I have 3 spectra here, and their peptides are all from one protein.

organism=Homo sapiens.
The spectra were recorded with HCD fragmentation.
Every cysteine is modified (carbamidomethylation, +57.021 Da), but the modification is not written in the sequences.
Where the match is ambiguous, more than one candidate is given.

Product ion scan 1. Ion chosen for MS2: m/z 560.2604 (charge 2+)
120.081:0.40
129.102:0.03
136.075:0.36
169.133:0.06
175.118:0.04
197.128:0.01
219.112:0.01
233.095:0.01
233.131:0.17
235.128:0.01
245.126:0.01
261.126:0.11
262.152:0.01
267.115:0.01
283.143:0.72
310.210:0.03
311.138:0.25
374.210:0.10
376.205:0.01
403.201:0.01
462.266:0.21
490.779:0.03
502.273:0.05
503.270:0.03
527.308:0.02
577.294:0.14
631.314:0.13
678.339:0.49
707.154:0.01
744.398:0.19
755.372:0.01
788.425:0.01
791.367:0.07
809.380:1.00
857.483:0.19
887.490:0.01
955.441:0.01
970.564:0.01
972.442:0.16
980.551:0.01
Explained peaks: 175.118: y1 | 262.152: y2 | 462.266: y4 | 577.294: y5 | 678.339: y6 | 809.380: y7 | 972.442: y8 | 311.138: b2 | 245.126: y2-17 | 791.367: y7-18 | 283.143: a2 | 233.095: MT internal | 120.081: imm F | 136.075: imm Y
Candidate sequences:
* FYMTDSISR: very strong

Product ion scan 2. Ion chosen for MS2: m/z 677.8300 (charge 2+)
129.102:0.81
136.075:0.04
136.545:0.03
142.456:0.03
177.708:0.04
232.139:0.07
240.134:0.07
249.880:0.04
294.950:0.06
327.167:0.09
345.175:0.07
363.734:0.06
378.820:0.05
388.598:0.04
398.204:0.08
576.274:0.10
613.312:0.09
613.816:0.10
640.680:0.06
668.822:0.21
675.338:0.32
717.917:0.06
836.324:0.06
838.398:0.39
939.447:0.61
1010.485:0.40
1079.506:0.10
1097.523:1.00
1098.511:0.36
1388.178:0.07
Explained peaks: 232.139: y2 | 576.274: y5 | 675.338: y6 | 838.398: y7 | 939.447: y8 | 1010.485: y9 | 1097.523: y10 | 613.312: y11(2+) | 345.175: b3 | 1079.506: y10-18 | 240.134: b2-18 | 327.167: b3-18 | 398.204: b4-18 | 668.822: precursor-18(2+) | 136.075: imm Y | 613.816: y11(2+)+i
Candidate sequences:
* EKSATYVNTEGR: very strong

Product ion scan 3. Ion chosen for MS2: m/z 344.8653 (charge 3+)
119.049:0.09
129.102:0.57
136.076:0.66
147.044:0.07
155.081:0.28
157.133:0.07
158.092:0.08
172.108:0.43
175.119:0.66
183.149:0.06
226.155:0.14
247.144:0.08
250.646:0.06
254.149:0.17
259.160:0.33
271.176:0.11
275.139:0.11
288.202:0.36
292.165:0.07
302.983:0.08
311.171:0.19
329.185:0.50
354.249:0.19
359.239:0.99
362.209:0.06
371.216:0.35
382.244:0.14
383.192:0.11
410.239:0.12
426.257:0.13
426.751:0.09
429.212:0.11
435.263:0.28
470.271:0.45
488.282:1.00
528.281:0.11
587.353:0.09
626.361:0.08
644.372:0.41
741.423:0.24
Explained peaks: 175.119: y1 | 288.202: y2 | 359.239: y3 | 488.282: y4 | 587.353: y5 | 644.372: y6 | 741.423: y7 | 371.216: y7(2+) | 435.263: y8(2+) | 292.165: b2 | 158.092: y1-17 | 271.176: y2-17 | 470.271: y4-18 | 626.361: y6-18 | 362.209: y7-18(2+) | 426.257: y8-18(2+) | 426.751: y8-17(2+) | 275.139: b2-17 | 429.212: b4-17 | 528.281: b5-17 | 155.081: PG internal | 226.155: KP internal | 254.149: PGV internal | 382.244: KPGV internal | 383.192: PGVE internal | 136.076: imm Y
Candidate sequences:
* YKPGVEAIR: very strong

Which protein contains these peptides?
NADH-ubiquinone oxidoreductase 75 kDa subunit, mitochondrial (NDUFS1, P28331).

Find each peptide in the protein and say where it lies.
YKPGVEAIR (530-538), EKSATYVNTEGR (591-602), FYMTDSISR (694-702).

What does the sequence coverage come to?
4% coverage, from 30 of 727 residues.